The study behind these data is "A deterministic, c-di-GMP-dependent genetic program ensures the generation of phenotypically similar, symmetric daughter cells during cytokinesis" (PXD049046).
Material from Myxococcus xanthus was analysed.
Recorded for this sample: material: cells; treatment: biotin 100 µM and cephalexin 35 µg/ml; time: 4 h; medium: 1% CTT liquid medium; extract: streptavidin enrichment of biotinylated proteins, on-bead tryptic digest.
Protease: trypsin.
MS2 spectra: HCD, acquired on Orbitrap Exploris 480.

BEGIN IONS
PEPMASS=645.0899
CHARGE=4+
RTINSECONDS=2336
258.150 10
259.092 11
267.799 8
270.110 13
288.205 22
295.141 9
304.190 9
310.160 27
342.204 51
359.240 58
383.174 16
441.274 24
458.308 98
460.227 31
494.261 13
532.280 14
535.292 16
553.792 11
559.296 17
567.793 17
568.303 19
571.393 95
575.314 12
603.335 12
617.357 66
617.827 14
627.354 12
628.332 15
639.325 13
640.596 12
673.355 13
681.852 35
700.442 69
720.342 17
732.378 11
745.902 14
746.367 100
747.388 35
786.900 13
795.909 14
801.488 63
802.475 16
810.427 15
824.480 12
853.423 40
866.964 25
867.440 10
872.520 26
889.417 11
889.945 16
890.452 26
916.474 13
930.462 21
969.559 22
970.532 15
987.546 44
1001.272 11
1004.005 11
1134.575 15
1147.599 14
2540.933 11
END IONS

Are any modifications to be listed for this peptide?
Modifications to report: none.

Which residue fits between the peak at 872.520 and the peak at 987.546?
The spacing of 115.026 matches aspartate (D), whose residue mass is 115.027.

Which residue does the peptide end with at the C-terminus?
Arginine, R.

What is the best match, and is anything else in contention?
SKFTAPHFAFVEEVDATELVALR (confident)

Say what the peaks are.
288.205 = y2; 359.240 = y3; 458.308 = y4; 571.393 = y5; 700.442 = y6; 801.488 = y7; 872.520 = y8; 987.546 = y9; 535.292 = b5; 916.474 = b8; 494.261 = b9++; 1134.575 = b10; 567.793 = b10++; 681.852 = b12++; 746.367 = b13++; 795.909 = b14++; 853.423 = b15++; 441.274 = y4-NH3; 342.204 = y6-NH3++; 969.559 = y9-H2O; 970.532 = y9-NH3; 786.900 = b14-H2O++; 930.462 = b17-H2O++; 640.596 = precursor-H2O++++; 259.092 = int(EE)

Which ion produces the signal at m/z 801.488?
The signal at m/z 801.488 is annotated y7: the last 7 residues (TELVALR), charge 1+.

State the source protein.
Dihydrolipoamide acetyltransferase component of pyruvate dehydrogenase complex (BHS09_20760, A0AAE6G1K5), residues 204 to 226 (shared; other genes: 2).

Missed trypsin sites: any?
1 skipped, after K2.